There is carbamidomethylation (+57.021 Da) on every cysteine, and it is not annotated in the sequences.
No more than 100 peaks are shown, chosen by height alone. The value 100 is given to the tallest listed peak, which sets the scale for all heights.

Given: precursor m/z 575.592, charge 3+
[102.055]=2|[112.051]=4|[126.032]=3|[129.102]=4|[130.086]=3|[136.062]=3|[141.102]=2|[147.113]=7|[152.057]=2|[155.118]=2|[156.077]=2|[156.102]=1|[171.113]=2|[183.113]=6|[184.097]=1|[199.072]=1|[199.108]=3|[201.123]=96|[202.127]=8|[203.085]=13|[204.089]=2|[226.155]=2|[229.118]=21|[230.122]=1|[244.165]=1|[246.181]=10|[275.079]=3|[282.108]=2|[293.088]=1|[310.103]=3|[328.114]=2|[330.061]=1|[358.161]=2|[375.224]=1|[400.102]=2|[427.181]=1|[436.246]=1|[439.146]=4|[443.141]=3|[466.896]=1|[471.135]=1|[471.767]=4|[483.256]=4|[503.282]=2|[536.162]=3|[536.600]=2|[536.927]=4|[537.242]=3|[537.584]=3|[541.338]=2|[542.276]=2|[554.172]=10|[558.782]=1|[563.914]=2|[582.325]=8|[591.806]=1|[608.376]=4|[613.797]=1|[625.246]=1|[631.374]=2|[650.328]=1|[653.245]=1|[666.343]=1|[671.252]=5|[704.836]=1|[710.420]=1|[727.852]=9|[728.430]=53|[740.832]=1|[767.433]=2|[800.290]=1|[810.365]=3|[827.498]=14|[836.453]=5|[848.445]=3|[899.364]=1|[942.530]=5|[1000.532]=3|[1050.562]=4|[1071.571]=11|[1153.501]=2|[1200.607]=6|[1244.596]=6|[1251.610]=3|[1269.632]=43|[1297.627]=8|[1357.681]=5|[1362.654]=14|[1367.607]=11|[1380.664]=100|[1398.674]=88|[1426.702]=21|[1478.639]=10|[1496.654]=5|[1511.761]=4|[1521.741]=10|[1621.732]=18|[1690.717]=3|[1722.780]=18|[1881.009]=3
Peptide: DLES[+79.9663]EEDVPKQEVK
Probability correct: 0.99
Modified residues: phosphorylation on S4 | Calculated monoisotopic mass: 1723.7553 Da | Matched intensity: 55% | Backbone bonds with an ion: 12 of 13 | From protein: non-specific serine/threonine protein kinase (A0A913YCT5) | Position in protein: 15550-15563 | Species: Exaiptasia diaphana | Neutral mass: 1723.754 Da | Residues the ladder does not order: D1-L2
Assignments: 201.123 a2+, 1398.674 y12-H3PO4+, 728.430 y6+, 1269.632 y11-H3PO4+, 229.118 b2+, 827.498 y7+, 1071.571 y9+, 1367.607 y11+, 246.181 y2+, 1478.639 y12-H2O+, 202.127 a2+ iso1, 582.325 internal-PKQEV, 147.113 y1+, 1200.607 y10+, 942.530 y8+, 1496.654 y12+, 129.102 y1-H2O+, 483.256 internal-PKQE, 1511.761 y13-H3PO4+, 471.767 y8++, 130.086 y1-NH3+, 102.055 imm(E), 503.282 y4+, 226.155 internal-PK, 358.161 b3+, 631.374 y5+, 427.181 b4-H3PO4+, 899.364 b8-H3PO4+, 591.806 y10-H2O++, 710.420 y6-H2O+, 230.122 b2+ iso1, 375.224 y3+, 800.290 b7-H3PO4+

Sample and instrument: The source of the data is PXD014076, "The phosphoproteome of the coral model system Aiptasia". Source species: Exaiptasia diaphana. Experimental condition: material: whole anemones; extract: TiO2 phosphopeptide enrichment after high pH fractionation. Cleavage enzyme: trypsin. Fragment peaks have been charge-reduced to 1+ wherever their charge could be determined.